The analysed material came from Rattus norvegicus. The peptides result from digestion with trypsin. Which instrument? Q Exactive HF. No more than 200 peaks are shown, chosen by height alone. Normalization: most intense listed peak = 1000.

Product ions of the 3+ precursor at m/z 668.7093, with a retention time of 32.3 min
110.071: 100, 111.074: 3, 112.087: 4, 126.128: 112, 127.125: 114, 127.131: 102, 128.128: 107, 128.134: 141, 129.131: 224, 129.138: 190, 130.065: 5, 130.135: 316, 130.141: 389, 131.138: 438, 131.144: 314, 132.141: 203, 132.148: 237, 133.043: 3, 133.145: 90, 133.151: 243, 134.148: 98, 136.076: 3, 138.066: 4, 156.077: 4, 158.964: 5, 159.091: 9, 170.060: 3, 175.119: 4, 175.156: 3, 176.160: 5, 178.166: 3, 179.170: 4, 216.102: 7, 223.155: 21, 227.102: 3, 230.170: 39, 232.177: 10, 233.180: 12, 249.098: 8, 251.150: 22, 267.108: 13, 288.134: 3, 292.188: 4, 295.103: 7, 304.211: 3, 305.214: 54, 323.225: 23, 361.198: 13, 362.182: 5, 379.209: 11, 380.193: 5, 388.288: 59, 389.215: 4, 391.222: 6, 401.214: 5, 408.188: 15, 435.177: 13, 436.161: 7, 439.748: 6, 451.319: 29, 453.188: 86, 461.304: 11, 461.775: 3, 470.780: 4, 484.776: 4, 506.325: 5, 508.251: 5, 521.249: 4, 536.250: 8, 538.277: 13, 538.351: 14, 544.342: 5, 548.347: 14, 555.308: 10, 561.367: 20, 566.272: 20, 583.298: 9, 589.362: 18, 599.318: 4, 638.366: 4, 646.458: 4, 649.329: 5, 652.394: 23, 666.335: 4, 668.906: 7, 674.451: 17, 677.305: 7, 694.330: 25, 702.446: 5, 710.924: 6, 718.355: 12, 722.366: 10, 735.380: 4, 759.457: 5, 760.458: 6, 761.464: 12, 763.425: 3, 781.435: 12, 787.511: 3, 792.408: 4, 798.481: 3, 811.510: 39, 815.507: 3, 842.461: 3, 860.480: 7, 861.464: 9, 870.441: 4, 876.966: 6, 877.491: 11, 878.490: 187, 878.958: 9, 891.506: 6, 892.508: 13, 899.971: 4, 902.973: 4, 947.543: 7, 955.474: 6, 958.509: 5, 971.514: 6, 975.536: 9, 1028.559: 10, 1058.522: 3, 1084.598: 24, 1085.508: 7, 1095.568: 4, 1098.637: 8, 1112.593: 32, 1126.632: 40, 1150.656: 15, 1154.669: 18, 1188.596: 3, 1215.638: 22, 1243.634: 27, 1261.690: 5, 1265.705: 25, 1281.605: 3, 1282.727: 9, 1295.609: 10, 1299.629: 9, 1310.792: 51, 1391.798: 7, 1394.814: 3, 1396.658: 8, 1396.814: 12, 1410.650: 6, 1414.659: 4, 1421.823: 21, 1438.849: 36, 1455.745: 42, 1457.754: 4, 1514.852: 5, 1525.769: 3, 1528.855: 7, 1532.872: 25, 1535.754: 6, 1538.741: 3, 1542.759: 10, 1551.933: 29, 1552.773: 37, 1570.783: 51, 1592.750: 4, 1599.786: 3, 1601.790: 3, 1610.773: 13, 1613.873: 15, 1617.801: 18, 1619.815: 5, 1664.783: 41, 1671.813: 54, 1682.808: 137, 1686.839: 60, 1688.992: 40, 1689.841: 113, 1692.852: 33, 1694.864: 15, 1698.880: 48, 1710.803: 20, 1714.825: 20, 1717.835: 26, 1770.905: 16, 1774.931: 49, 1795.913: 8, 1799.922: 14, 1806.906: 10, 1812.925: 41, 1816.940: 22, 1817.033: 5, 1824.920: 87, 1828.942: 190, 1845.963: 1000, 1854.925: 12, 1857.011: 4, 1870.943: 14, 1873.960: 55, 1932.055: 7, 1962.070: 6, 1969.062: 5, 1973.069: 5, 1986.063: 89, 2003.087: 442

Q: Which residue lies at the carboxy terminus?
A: That is lysine (K).

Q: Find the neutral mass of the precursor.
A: 2003.106 Da, obtained as 3 × (m/z − 1.00728).

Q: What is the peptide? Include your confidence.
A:
* WEHLQK[+304.2071]PENSK[+304.2071]: 0.99

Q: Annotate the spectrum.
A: imm. H (110.071), imm. H 13C (111.074), tag reporter (126.128), tag reporter (127.125), tag reporter (127.131), tag reporter (128.128), tag reporter (128.134), tag reporter (129.131), tag reporter (129.138), tag reporter (130.135), tag reporter (130.141), tag reporter (131.138), tag reporter (131.144), tag reporter (132.141), tag reporter (132.148), tag reporter (133.145), tag reporter (133.151), tag reporter (134.148), imm. W (159.091), a2 (288.134), cleaved tag (305.214), y4++ (391.222), b3-H2O (435.177), y5++ (439.748), y1 (451.319), b3 (453.188), a4 (538.277), y2 (538.351), b6-NH3++ (555.308), b4 (566.272), y3 (652.394), a5 (666.335), b5-NH3 (677.305), b5 (694.330), y7-H2O++ (710.924), y4-H2O (763.425), y4 (781.435), y5-H2O (860.480), y5-NH3 (861.464), y5 (878.490), a6 (1098.637), b6 (1126.632), y6 (1310.792), y7-NH3 (1421.823), y7 (1438.849), y8 (1551.933), y9 (1688.992)

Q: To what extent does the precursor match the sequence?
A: The theoretical value, m/z 668.7101, yields a relative error of -1.2 ppm.

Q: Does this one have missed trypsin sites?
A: None present.